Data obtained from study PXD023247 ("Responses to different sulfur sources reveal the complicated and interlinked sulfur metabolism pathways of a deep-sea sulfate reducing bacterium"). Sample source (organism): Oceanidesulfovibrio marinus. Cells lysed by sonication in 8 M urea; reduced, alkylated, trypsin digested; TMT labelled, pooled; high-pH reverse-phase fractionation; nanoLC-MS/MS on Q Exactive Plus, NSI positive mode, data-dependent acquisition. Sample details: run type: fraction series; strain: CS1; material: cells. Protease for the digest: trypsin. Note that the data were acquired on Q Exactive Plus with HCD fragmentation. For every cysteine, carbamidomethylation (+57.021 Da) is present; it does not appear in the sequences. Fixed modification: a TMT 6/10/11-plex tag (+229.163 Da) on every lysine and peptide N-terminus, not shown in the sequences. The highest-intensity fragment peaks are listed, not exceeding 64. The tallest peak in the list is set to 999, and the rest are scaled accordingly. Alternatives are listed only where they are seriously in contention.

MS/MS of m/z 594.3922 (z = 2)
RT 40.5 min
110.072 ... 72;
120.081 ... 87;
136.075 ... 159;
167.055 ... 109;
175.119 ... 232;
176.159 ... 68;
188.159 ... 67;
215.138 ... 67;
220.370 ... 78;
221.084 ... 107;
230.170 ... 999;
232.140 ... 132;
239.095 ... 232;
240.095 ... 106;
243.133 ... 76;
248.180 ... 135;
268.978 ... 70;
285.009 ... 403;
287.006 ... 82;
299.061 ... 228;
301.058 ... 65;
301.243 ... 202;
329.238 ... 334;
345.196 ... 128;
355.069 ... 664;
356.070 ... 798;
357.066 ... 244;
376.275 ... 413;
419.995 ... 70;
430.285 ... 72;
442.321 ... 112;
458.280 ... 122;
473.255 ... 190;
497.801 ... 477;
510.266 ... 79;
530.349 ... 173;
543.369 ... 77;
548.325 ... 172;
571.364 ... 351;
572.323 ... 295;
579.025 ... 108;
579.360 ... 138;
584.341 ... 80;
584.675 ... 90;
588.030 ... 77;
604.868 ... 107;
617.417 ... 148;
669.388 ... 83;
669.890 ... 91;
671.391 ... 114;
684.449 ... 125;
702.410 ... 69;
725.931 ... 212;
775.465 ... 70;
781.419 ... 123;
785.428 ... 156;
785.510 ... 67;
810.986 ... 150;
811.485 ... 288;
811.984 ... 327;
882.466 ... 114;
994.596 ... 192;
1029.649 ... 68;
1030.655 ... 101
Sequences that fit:
  DLIGAIK (confidence 0.90)
Formula: C49[13C]8H100N10[15N]2O14 | Calculated mass: 1186.7691 Da | Precursor mass error: +0.6 ppm | Bond coverage: 4 of 6 | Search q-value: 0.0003 | Protein: Redox-sensing transcriptional repressor Rex (rex, A0A6P1ZL15) | Protein's organism: Oceanidesulfovibrio marinus | Measured neutral mass: 1186.770 Da
Fragment annotation:
tag ion: 230.170
b1: 345.196
y1: 376.275
a2: 430.285
b2: 458.280
a3: 543.369
b3: 571.364
y4: 617.417
Likely also present: AGDVVNLTGTIYTAR (3+, m/z 594.00): y1 175.119, b3 473.255, y4 510.266, b4 572.323, b5 671.391, y7 781.419, y8 882.466